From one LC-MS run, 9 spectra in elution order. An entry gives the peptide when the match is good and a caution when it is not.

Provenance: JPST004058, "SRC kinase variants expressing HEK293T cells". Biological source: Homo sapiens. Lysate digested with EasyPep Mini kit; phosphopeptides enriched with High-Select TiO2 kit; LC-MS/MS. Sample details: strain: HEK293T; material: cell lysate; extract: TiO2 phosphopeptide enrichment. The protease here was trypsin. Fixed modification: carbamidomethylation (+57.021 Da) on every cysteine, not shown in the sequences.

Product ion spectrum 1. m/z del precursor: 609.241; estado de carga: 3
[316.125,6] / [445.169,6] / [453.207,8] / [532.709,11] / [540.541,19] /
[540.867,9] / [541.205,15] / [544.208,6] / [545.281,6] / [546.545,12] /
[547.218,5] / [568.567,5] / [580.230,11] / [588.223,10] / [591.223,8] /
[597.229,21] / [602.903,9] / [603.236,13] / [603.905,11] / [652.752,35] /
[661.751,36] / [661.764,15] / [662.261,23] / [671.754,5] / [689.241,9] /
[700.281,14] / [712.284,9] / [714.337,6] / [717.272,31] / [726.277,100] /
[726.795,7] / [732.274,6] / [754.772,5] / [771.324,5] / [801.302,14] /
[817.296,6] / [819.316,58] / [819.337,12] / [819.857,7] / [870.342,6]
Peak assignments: int WEE = 445.169; y9++ = 532.709; y5-NH3 = 545.281; y13+++ = 546.545; y14+++ = 580.230; y10-H2O++ = 588.223; y10++ = 597.229; precursor-H2O+++ = 603.236; y11-H2O++ = 652.752; y11++ = 661.751; y12-H2O++ = 717.272; y12++ = 726.277; b14-H2O++ = 817.296; y13++ = 819.316
Putative IDs: {"STWEEEDSGY(ph)GSSRR": 0.90}
Theoretical neutral mass: 1824.6952 Da | Matched intensity: 59% | Residues whose order the peaks leave open: D7-R15

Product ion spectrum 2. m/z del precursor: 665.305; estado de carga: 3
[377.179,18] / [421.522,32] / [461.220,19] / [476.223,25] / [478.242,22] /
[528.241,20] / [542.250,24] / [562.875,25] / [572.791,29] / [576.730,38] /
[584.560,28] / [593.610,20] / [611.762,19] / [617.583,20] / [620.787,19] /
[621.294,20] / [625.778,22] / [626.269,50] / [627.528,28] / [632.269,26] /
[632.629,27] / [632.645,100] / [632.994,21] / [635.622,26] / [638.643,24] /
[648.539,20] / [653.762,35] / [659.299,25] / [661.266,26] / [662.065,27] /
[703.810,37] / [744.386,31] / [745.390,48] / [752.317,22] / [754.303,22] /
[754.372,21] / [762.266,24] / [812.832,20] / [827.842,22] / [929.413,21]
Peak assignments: precursor-H3PO4+++ = 632.645; precursor-H2O+++ = 659.299; y13++ = 703.810; y7 = 744.386; b7-H3PO4 = 754.372
Putative IDs: {"HLEHAPS(ph)PSDVSNAPEVK": 0.35, "HLEHAPSPS(ph)DVSNAPEVK": 0.25}

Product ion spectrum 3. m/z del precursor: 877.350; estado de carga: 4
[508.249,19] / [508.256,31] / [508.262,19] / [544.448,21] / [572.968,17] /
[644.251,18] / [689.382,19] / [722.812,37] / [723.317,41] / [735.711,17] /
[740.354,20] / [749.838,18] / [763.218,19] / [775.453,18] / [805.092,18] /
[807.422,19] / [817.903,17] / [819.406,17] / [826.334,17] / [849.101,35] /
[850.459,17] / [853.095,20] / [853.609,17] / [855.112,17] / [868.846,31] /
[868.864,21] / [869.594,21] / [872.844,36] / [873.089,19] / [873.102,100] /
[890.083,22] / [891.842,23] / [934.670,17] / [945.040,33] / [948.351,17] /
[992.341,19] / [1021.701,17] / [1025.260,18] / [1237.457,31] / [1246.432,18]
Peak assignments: y9++ = 508.256; y6 = 689.382; precursor-H2O++++ = 872.844; precursor-NH3++++ = 873.089; precursor-H2O++++ isotope = 873.102; b17-H2O++ = 992.341; b21-H2O++ = 1237.457; b21++ = 1246.432
Putative IDs: {"EGEETEGS(ph)EEDDKENDKTEEMPNDSVLENK": 0.25, "EGEET(ph)EGSEEDDKENDKTEEMPNDSVLENK": 0.20, "EGEETEGSEEDDKENDKT(ph)EEMPNDSVLENK": 0.15}

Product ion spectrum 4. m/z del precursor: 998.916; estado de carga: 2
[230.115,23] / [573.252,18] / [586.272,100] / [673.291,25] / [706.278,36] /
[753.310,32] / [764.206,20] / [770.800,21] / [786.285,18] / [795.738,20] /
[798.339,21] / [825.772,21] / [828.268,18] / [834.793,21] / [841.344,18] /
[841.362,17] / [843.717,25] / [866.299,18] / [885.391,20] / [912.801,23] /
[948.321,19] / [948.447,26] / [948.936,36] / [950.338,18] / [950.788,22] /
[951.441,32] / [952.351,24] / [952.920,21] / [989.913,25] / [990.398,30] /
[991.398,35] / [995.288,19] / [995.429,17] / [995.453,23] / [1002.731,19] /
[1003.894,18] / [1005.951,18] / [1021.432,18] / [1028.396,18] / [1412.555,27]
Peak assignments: b5 = 586.272; y12++ = 706.278; y5 = 753.310; y13++ = 770.800; b7 = 798.339; b8 = 885.391; precursor-H2O++ = 989.913; precursor-NH3++ = 990.398
Putative IDs: {"LDVEEPDSANSSFY(ph)STR": 0.60, "LDVEEPDSANSSFYS(ph)TR": 0.15}

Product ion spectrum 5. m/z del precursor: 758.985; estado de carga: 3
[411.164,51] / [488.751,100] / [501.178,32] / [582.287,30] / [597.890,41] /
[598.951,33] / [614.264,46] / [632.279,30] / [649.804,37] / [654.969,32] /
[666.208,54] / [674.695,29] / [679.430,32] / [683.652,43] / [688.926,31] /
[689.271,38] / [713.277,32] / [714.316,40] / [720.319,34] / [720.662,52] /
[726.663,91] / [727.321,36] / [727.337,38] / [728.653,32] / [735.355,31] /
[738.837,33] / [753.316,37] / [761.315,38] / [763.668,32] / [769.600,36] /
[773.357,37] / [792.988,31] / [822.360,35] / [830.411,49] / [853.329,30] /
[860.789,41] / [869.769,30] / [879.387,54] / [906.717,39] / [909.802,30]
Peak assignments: y8++ = 488.751; b5-H2O = 501.178; b6-H2O = 614.264; b6 = 632.279; y13++ = 738.837; precursor-NH3+++ = 753.316; y14-H3PO4++ = 773.357; y14++ = 822.360
Putative IDs: {"ESACALS(ph)GADEQPPFHPEPR": 0.60}

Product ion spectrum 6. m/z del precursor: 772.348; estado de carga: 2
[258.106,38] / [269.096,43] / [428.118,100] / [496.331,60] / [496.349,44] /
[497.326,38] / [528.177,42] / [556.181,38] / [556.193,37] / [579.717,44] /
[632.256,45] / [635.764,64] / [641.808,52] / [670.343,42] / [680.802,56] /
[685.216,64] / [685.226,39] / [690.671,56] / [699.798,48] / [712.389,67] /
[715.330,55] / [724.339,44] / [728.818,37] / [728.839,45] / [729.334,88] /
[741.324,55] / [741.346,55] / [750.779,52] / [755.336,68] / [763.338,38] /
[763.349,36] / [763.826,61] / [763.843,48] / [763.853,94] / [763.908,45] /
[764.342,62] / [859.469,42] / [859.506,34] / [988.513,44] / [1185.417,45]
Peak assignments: b3 = 428.118; y4 = 496.331; b4 = 556.181; b5 = 685.226; y6 = 712.389; y11++ = 728.839; precursor-H2O++ = 763.338; precursor-NH3++ = 763.826; precursor-H2O++ isotope = 763.843; precursor-H2O++ 2nd isotope = 764.342; y7 = 859.469; y8 = 988.513; b9 = 1185.417
Putative IDs: {"SPY(ph)QEFTDHLVK": 0.99}
Theoretical neutral mass: 1542.6756 Da | Matched intensity: 33% | Residues whose order the peaks leave open: P2-Y3, T7-D8, L10-K12

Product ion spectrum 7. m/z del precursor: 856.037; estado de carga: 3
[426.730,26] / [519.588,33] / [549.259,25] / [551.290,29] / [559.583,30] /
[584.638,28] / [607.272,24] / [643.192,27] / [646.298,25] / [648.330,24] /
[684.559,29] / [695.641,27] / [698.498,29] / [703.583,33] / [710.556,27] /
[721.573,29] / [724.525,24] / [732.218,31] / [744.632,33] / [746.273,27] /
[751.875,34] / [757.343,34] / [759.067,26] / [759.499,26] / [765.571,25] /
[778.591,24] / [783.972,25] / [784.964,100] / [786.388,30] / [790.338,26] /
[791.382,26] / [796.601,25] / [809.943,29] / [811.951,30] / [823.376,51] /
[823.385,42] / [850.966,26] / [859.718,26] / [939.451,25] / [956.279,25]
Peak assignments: y5 = 549.259; y6 = 646.298; precursor-H3PO4+++ = 823.376
Putative IDs: {"T(ph)PQPCSRPAS(ph)PEPELLPEADSK": 0.40, "TPQPCS(ph)RPAS(ph)PEPELLPEADSK": 0.15}

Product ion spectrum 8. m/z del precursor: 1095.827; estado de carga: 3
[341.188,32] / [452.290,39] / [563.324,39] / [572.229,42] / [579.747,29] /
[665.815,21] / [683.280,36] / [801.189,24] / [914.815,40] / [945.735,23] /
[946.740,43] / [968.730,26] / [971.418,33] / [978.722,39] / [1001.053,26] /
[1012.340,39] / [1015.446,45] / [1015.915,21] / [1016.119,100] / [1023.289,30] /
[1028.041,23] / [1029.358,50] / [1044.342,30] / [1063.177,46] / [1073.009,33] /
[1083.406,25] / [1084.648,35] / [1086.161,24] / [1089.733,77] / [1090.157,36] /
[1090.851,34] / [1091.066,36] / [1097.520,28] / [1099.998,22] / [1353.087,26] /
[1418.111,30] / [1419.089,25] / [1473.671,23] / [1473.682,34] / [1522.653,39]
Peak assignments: b4 = 452.290; b5-H2O = 563.324; y12++ = 683.280; y28+++ = 1015.446; precursor-H3PO4+++ = 1063.177; precursor-NH3+++ = 1090.157; y25++ = 1353.087; b26-NH3++ = 1418.111; y28-H3PO4++ = 1473.682; y28++ = 1522.653
Putative IDs: {"QLPLEPES(ph)PSGQVGPRPAPPQEES(ph)PSSEAK": 0.35, "QLPLEPESPS(ph)GQVGPRPAPPQEES(ph)PSSEAK": 0.10}

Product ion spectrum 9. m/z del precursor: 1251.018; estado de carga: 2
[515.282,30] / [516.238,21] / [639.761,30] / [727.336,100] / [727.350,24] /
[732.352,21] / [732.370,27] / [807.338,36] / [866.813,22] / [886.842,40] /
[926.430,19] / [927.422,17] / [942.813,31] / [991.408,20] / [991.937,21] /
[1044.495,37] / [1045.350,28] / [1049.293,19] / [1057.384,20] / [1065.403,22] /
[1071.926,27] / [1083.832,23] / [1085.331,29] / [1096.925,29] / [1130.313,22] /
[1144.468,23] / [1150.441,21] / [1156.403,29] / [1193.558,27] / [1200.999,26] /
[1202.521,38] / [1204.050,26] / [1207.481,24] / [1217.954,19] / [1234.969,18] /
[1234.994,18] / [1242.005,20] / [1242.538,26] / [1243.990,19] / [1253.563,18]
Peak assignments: y4 = 516.238; y7 = 727.336; y9 = 926.430; y19++ = 1144.468; precursor-H2O++ = 1242.005
Putative IDs: {"VNFCPLPS(ph)EQCYQAPGGPEDR": 0.30, "VNFCPLPSEQCY(ph)QAPGGPEDR": 0.25}